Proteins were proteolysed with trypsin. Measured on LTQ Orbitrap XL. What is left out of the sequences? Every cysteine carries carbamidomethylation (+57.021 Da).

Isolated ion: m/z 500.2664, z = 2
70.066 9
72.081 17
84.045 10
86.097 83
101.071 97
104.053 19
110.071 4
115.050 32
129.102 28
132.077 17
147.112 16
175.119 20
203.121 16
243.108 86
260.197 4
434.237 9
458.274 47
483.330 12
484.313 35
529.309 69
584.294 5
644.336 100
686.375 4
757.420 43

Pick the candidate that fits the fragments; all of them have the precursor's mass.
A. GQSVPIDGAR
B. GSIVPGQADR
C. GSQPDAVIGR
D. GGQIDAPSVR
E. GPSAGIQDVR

Answer D: GGQIDAPSVR.

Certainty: 99%
Peak annotations: 644.336: y_6, 101.071: Imm-Q, 243.108: b_3, 86.097: Imm-L/I, 529.309: y_5, 458.274: y_4, 757.420: y_7, 115.050: b_2, 175.119: y_1, 72.081: Imm-V, 84.045: Imm-Q-NH3, 434.237: y_8-H2O++, 70.066: Imm-P